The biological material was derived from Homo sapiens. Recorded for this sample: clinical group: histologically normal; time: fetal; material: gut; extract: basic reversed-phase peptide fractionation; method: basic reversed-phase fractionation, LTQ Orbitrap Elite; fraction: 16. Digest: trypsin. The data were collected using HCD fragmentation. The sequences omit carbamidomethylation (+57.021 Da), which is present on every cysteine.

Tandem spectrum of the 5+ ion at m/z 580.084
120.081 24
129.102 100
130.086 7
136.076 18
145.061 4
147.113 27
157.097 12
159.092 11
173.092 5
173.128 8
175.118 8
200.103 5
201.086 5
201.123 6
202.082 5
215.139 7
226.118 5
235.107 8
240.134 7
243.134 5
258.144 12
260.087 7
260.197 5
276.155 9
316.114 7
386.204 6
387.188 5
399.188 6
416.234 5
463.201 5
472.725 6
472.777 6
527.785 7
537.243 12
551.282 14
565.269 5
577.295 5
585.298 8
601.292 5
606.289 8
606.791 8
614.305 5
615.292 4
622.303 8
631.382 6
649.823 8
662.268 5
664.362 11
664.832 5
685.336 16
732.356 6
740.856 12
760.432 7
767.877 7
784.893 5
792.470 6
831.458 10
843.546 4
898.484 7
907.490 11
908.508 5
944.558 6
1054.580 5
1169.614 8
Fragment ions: {"147.11": "y1 +K", "276.16": "y2 +E", "551.28": "y4 +FQ", "664.36": "y5 +L", "792.47": "y6 +K", "907.49": "y7 +D", "527.79": "y8(2+) +F", "585.30": "y9(2+) +D", "649.82": "y10(2+) +E", "685.34": "y11(2+) +A", "784.89": "y13(2+) +AQ", "157.10": "b2 +GV", "615.29": "b11(2+)", "664.83": "b12(2+) +V", "130.09": "y1-NH3", "258.14": "y2-H2O", "386.20": "y3-H2O", "387.19": "y3-NH3", "740.86": "y12-NH3(2+)", "226.12": "b3-H2O", "606.29": "b11-H2O(2+)", "129.10": "a2", "145.06": "SG internal", "173.09": "AE-CO internal", "173.13": "TV-CO internal", "200.10": "AQ internal", "201.09": "AE internal", "201.12": "TV internal", "260.09": "SGD internal", "316.11": "AED internal", "120.08": "immonium F", "159.09": "immonium W", "606.79": "b11-H2O(2+)+i"}
Candidate sequences:
1) GVSGDWKNHFTVAQAEDFDKLFQEK	0.99
Modified residues: none; Molecular formula: C131H190N34O41; Calculated mass: 2895.3828 Da; Intensity explained: 65%; Source protein: Sulfotransferase 2A1 (SULT2A1, Q06520); Protein positions: 249-273; Protein's organism: Homo sapiens; Observed mass: 2895.384 Da